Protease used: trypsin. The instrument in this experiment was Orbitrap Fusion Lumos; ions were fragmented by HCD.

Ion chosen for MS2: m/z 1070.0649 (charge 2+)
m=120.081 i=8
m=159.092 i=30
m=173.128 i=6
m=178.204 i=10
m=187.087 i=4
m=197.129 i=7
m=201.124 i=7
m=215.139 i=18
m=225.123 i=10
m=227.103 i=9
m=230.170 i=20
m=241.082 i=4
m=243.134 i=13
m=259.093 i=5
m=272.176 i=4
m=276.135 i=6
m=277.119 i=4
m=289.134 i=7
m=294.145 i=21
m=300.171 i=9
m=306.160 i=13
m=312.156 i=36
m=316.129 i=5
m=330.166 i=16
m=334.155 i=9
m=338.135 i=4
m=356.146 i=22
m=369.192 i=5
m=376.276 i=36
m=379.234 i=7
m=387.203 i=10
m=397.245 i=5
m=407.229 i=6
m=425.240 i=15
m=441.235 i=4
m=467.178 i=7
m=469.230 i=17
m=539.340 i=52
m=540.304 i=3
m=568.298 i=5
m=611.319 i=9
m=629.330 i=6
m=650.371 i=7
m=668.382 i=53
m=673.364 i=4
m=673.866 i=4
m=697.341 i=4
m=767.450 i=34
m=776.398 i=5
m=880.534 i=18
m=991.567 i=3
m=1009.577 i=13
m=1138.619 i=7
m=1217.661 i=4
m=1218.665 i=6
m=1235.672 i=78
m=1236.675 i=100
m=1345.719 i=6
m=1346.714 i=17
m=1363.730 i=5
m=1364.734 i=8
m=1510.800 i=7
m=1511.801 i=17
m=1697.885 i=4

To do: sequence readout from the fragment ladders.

Precursor m/z 1070.0649, charge 2+, neutral mass 2138.115 Da.

y ions: C-terminus first, starting mass water plus a proton (19.018):
y1 376.276: +357.258 = K(+229.16)
y2 539.340: +163.064 = Y
y3 668.382: +129.042 = E
y4 767.450: +99.068 = V
y5 880.534: +113.084 = L/I
y6 1009.577: +129.043 = E
y7 1138.619: +129.042 = E
y8 1235.672: +97.053 = P
y9 1363.730: +128.058 = Q
y10 1510.800: +147.070 = F
Last y ion to whole peptide (MH+): 628.32 = a gap, left open

Take a proton (1.007) as the start and read the b series from the N-terminus:
b2 243.134: +242.127 = tentatively E + L/I, order unknown
b3 330.166: +87.032 = S
b5 629.330: +299.164 = tentatively L/I + W, order unknown
b6 776.398: +147.068 = F

Result: {242.127}S{299.164}FQPEELVEYK[+229.1629], incomplete where a mass is shown. Each L may be isoleucine.

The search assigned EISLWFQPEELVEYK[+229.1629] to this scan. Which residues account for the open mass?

The gap of 242.127 is EI, calculated 242.127.
The gap of 299.164 is LW, calculated 299.163.
The peptide's calculated mass is 2138.114 Da.

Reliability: almost certain
What each peak is:
376.276 y1
539.340 y2
668.382 y3
767.450 y4
880.534 y5
1009.577 y6
1138.619 y7
1235.672 y8
1363.730 y9
1510.800 y10
243.134 b2
330.166 b3
629.330 b5
776.398 b6
650.371 y3-H2O
991.567 y6-H2O
1217.661 y8-H2O
1345.719 y9-H2O
1346.714 y9-NH3
673.364 y9-H2O^2
225.123 b2-H2O
312.156 b3-H2O
425.240 b4-H2O
611.319 b5-H2O
215.139 a2
173.128 IS-CO internal
201.124 IS internal
227.103 PE internal
241.082 EE-H2O internal
259.093 EE internal
272.176 LW-CO internal
276.135 FQ internal
300.171 LW internal
306.160 WF-CO internal
334.155 WF internal
338.135 PEE-H2O internal
356.146 PEE internal
369.192 SLW-H2O internal
387.203 SLW internal
469.230 PEEL internal
568.298 PEELV internal
697.341 PEELVE internal
120.081 imm(F)
159.092 imm(W)
230.170 tag ion
673.866 y9-H2O^2+i
1218.665 y8-H2O+i
1236.675 y8+i
1364.734 y9+i